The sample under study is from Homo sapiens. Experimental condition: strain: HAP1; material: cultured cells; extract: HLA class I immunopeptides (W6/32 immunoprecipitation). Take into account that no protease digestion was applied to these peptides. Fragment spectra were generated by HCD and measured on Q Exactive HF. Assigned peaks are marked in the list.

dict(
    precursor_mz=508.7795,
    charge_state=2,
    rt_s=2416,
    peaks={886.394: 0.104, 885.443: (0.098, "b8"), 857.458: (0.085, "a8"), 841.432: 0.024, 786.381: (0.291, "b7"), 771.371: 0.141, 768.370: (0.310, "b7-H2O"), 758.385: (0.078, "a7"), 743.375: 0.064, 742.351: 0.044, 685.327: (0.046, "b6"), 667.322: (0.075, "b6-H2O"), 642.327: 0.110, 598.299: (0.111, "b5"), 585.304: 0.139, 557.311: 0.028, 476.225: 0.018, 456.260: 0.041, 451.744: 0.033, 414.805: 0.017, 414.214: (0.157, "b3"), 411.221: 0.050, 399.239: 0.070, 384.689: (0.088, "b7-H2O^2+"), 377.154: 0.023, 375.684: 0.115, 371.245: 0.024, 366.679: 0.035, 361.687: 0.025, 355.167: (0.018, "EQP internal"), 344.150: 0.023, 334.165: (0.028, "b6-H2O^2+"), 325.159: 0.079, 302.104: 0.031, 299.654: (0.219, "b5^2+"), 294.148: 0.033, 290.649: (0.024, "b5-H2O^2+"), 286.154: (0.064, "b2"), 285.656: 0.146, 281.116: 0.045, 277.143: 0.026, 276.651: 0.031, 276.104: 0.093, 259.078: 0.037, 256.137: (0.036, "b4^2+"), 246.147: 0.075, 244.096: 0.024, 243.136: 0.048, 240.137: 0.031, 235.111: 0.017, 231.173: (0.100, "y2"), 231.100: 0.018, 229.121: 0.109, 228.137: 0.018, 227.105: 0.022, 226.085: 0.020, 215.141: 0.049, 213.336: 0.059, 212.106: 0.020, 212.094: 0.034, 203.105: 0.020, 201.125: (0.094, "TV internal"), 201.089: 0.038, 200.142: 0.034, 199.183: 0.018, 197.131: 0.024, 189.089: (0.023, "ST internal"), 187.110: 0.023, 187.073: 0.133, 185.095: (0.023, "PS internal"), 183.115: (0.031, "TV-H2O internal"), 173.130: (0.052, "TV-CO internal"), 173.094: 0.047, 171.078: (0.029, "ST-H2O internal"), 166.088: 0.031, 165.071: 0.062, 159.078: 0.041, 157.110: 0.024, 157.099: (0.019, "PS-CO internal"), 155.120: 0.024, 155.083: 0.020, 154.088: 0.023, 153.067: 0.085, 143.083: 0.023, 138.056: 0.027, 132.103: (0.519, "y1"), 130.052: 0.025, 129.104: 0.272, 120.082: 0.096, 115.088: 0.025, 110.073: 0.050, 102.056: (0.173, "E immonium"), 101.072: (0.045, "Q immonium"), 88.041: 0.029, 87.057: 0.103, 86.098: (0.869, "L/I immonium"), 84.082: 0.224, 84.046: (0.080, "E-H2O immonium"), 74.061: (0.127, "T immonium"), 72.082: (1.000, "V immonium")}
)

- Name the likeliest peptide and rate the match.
  REQPSSTVL
How sure: 99%
Competing matches: none in contention

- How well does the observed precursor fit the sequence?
  Against the calculated m/z of 508.7722, the error is +14.4 ppm.